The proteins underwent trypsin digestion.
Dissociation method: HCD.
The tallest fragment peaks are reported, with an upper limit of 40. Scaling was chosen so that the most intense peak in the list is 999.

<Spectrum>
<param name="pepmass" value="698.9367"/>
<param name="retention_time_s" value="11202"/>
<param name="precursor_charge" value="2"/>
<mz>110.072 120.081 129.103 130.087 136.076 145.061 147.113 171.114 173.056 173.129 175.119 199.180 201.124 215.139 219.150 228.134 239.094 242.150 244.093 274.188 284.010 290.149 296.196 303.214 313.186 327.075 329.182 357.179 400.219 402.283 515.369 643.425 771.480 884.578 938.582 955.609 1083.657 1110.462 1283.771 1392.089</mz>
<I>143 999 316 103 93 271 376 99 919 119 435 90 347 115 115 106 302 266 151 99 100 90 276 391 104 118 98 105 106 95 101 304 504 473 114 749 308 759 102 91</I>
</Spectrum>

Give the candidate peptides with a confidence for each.
ISLQAIQQLVRK
Confidence in the match: very strong, 99%

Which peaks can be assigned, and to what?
[(129.103, "y1-H2O"), (130.087, "y1-NH3"), (147.113, "y1"), (173.129, "a2"), (201.124, "b2"), (242.150, "internal-LQ"), (296.196, "b3-H2O"), (303.214, "y2"), (313.186, "internal-LQA"), (329.182, "internal-SLQ"), (400.219, "internal-SLQA"), (402.283, "y3"), (515.369, "y4"), (643.425, "y5"), (771.480, "y6"), (884.578, "y7"), (938.582, "y8-NH3"), (955.609, "y8"), (1083.657, "y9"), (1283.771, "y11")]